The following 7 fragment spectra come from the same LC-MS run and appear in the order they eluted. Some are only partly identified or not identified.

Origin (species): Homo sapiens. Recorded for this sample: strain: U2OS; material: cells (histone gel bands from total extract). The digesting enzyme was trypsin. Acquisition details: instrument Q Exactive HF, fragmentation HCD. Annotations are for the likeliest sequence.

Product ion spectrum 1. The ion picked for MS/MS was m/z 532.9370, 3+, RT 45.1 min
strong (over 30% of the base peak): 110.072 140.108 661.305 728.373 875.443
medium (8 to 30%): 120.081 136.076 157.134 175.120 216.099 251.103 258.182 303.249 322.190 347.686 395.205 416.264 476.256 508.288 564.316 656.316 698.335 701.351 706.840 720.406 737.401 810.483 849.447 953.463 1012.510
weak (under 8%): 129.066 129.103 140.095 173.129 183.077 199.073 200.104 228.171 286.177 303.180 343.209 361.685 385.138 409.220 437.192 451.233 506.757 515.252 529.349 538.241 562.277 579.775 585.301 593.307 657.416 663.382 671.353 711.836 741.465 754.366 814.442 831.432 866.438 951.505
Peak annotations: y6 at 728.37, y7 at 875.44, immonium H at 110.07, y12++ at 706.84, y1 at 175.12, immonium Y at 136.08, y11++ at 656.32, y12-NH3++ at 698.34, a1 at 157.13, y8 at 1012.51, immonium F at 120.08, y3 at 395.21, a2 at 258.18, y4 at 508.29, y8++ at 506.76, y5 at 671.35, b2 at 286.18, b5 at 585.30, y9-NH3++ at 562.28, internal GNQH at 437.19, b6++ at 361.69
Assignment: K[Propionyl]TGNQHFGYLYGR
Probability correct: 75%
Other candidates: [Propionyl]-KTGNQHFGYLYGR (confidence 15%)
The peaks do not settle the modification site.
Taxon: Homo sapiens

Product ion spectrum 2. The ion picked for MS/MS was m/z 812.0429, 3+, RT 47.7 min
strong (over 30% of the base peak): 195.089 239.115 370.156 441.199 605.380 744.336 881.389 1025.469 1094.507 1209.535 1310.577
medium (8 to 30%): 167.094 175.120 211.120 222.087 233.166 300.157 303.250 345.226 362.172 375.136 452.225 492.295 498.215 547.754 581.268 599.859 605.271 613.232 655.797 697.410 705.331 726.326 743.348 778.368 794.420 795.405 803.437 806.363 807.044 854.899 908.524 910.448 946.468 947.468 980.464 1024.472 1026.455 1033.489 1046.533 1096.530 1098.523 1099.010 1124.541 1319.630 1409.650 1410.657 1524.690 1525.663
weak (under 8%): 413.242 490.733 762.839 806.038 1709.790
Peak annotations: b2 at 239.12, y5 at 744.34, y6 at 881.39, b3 at 370.16, y8 at 1094.51, y6++ at 441.20, y1 at 175.12, y4 at 581.27, y17++ at 1098.52, y7 at 980.46, y8++ at 547.75, b6 at 726.33, b8 at 1026.46, y16-NH3++ at 1024.47, precursor-NH3+++ at 806.36, b5 at 613.23, y3 at 452.23, internal MQD at 375.14, y13++ at 854.90, y18+++ at 778.37, a2 at 211.12, b4 at 498.22, precursor-H2O+++ at 806.04, y7++ at 490.73
Assignment: THMQDLK[Carbamidomethyl]DVTNNVHYENYR
Probability correct: 70%
Other candidates: none in contention

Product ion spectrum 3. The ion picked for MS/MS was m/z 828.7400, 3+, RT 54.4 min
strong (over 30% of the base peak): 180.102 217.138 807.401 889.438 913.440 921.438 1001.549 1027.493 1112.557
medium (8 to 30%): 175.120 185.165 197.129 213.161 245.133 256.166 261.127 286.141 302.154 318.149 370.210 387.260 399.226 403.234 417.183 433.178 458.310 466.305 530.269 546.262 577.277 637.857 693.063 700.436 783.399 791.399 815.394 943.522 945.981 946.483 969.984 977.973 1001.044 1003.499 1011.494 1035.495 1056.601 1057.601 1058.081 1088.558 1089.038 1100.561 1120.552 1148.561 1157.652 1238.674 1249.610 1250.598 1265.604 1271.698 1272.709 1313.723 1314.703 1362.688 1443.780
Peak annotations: y16++ at 913.44, y20++ at 1112.56, y18++ at 1027.49, y14++ at 807.40, y17++ at 969.98, y3 at 458.31, b3 at 318.15, y1 at 175.12, y8 at 1011.49, b2 at 261.13, y9 at 1148.56, internal GLD at 286.14, y10 at 1249.61, b2-CH4SO at 197.13, internal PDGGHL at 577.28, b5 at 546.26, y6 at 791.40, internal M[Oxidation]GLD at 433.18, internal DVK[Propionyl] at 399.23, y11 at 1362.69
Assignment: IM[Oxidation]GLDLPDGGHLTHGYMSDVK[Propionyl]R
Probability correct: 85%
Other candidates: none in contention
Mods: oxidation on M2 and propionylation on K21; Chemical formula: C107H170N30O34S2; Cleavages seen: 13 of 21; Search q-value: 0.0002; Taxon: Homo sapiens

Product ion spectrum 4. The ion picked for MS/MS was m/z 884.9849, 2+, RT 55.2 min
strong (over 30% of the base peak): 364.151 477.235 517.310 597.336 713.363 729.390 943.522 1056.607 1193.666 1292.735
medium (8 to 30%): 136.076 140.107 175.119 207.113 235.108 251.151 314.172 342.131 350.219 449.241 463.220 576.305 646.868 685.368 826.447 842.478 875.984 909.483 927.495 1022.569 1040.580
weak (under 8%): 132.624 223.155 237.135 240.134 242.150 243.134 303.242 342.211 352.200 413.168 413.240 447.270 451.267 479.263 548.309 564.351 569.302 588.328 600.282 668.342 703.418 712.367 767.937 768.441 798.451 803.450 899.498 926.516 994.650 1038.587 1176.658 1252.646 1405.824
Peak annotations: y8 at 943.52, y10 at 1193.67, y9 at 1056.61, y6 at 729.39, b3 at 364.15, y4 at 517.31, b6 at 713.36, y10++ at 597.34, b4 at 477.24, y11 at 1292.74, b7 at 826.45, y7 at 842.48, b2 at 235.11, a4 at 449.24, internal HL at 251.15, b8 at 927.50, b9-H2O at 1022.57, y1 at 175.12, a6 at 685.37, b5 at 576.31, precursor-H2O++ at 875.98, b8-H2O at 909.48, internal IVH at 350.22, b9 at 1040.58, a2 at 207.11, y11++ at 646.87, internal AEI at 314.17, immonium Y at 136.08, a5 at 548.31, y10-H2O++ at 588.33, internal VH at 237.14, internal AEIV at 413.24, a7 at 798.45, y6-NH3 at 712.37, y13++ iso1 at 768.44, y13++ at 767.94, internal HL-CO at 223.16, y12++ at 703.42, internal EIVH at 479.26, internal EI at 243.13, y14++ at 803.45, y12 at 1405.82, a8 at 899.50, internal VHLT at 451.27, y9-H2O at 1038.59, y2-NH3 at 342.21, internal HLT at 352.20
Assignment: YAEIVHLTLPDGTK[Propionyl]R
Probability correct: 90%
Other candidates: none in contention
Mods: propionylation on K14; Chemical formula: C80H129N21O24; Cleavages seen: 11 of 14; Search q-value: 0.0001; Taxon: Homo sapiens

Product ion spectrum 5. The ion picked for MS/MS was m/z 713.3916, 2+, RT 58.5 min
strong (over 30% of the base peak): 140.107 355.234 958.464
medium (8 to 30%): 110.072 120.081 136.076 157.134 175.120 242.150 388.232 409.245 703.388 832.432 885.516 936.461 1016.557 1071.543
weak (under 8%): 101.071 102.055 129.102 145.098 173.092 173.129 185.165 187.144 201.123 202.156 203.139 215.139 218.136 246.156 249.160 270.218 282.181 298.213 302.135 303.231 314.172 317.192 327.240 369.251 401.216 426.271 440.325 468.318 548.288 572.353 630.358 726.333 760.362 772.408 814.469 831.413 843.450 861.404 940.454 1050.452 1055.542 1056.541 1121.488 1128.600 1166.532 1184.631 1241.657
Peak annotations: y8 at 958.46, b3 at 355.23, b2 at 242.15, y1 at 175.12, a1 at 157.13, internal LPTP at 409.25, immonium F at 120.08, y9 at 1071.54, y6 at 760.36, y4 at 548.29, a3 at 327.24, a4 at 440.33, b4 at 468.32, y10 at 1184.63, y11 at 1241.66, immonium E at 102.06, y8-H2O at 940.45, y7 at 861.40
Assignment: K[Propionyl]GLLPTPDEFPR
Probability correct: 90%
Other candidates: none in contention
Mods: propionylation on K1; Chemical formula: C66H104N16O19; Cleavages seen: 8 of 11; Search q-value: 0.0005; Taxon: Homo sapiens

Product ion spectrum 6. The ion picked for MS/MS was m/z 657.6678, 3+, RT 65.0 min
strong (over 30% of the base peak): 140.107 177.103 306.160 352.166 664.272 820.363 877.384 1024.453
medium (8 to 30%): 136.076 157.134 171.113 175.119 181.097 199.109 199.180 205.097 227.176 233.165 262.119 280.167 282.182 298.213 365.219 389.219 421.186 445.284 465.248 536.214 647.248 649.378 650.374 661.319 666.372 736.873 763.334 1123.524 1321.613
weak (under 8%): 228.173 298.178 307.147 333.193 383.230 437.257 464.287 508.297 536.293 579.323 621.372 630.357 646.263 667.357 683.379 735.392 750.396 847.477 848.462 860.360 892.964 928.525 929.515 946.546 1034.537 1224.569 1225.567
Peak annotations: y8 at 877.38, y2 at 306.16, y9 at 1024.45, y5 at 664.27, a2 at 177.10, y7 at 820.36, b3 at 352.17, y1 at 175.12, internal FIK[Propionyl] at 445.28, b2 at 205.10, y4 at 536.21, y12 at 1321.61, y3 at 421.19, internal IK[Propionyl] at 298.21, y5-NH3 at 647.25, internal K[Propionyl]P at 282.18, b4 at 465.25, internal PT-H2O at 181.10, y6 at 763.33, internal PT at 199.11, internal PTV-H2O at 280.17, y10 at 1123.52, internal FGG at 262.12, internal K[Propionyl]PT-H2O at 365.22, y12++ at 661.32, internal PT-CO at 171.11, b8-H2O at 928.53, y11 iso1 at 1225.57, b8 at 946.55, y5-H2O at 646.26, y11 at 1224.57, internal PTV at 298.18, internal K[Propionyl]PT at 383.23, b7 at 847.48, y8-NH3 at 860.36, b8-NH3 at 929.52, a4 at 437.26
Assignment: GFFIK[Propionyl]PTVFGGVQDDMR as its M+1 isotope
Probability correct: 90%
Other candidates: none in contention
Mods: propionylation on K5; Chemical formula: C91H136N22O25S; Cleavages seen: 15 of 16; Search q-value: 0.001; Taxon: Homo sapiens

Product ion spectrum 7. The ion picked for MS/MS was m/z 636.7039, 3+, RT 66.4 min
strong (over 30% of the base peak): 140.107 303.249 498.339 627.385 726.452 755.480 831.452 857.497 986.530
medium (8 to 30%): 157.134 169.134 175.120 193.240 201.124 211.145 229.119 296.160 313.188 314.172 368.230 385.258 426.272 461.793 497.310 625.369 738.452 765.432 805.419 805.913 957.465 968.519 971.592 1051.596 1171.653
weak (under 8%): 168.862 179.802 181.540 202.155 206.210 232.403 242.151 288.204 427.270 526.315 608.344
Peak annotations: y8 at 986.53, y5 at 627.39, y6 at 726.45, y7 at 857.50, y4 at 498.34, b2 at 313.19, b6 at 738.45, b5 at 625.37, y1 at 175.12, b4 at 497.31, internal K[Propionyl]E at 314.17, y3 at 385.26, internal VE-CO at 201.12, b7++ at 461.79, b3 at 426.27, a1 at 157.13, b2-NH3 at 296.16, y8-H2O at 968.52, internal VE at 229.12, y3-NH3 at 368.23, internal LP at 211.15, b8++ at 526.32, internal QL at 242.15, b5-NH3 at 608.34, y2 at 288.20
Assignment: [Propionyl]-KQLAQIK[Propionyl]EMVELPLR
Probability correct: 55%
Other candidates: K[Propionyl]QLAQIK[Propionyl]EMVELPLR (confidence 35%)
The peaks do not settle the modification site.
Taxon: Homo sapiens